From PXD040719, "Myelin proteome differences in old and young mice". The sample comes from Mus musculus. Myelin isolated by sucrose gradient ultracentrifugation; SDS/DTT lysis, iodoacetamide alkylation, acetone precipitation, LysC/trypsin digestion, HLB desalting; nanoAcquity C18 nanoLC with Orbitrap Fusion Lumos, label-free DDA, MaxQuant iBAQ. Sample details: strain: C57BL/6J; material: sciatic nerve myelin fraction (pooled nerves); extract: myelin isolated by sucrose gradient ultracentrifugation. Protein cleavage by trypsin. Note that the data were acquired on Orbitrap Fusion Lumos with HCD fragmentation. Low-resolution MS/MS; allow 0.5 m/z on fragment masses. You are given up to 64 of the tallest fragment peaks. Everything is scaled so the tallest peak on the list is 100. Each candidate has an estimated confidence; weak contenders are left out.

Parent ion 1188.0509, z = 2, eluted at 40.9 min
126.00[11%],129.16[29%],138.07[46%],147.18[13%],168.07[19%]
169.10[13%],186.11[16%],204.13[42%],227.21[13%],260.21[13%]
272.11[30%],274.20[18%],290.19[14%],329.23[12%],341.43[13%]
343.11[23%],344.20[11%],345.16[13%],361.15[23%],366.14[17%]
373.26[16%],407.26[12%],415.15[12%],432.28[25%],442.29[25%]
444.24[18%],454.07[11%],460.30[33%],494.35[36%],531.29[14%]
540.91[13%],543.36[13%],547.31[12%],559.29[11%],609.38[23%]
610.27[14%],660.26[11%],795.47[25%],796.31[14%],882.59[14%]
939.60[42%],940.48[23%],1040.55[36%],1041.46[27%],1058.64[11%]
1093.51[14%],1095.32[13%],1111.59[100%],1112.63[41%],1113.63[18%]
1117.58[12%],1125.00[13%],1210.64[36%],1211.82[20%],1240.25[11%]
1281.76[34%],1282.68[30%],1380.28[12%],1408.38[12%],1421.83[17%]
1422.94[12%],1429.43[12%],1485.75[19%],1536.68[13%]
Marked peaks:
mz,ion
147.18,y1
260.21,y2
407.26,y3
494.35,y4
609.38,y5
795.47,y6
882.59,y7
939.60,y8
1040.55,y9
1111.59,y10
1210.64,y11
1281.76,y12
1485.75,y14
1095.32,y21^2+
290.19,b3
460.30,b5
559.29,b6
660.26,b7
129.16,y1-H2O
1093.51,y10-H2O
272.11,b3-H2O
442.29,b5-H2O
432.28,a5
531.29,a6
796.31,y6 iso1
940.48,y8 iso1
1041.46,y9 iso1
1112.63,y10 iso1
1211.82,y11 iso1
1282.68,y12 iso1
Suggested sequence: VSCLGVTDDGM(+15.99)AVATGSWDSFLK
How sure: 99%
Modified residues: oxidation on M11
Chemical formula: C102H159N25O36S2
Monoisotopic mass: 2374.0821 Da
Share of listed intensity explained: 59%
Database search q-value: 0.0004
Neutral mass: 2374.087 Da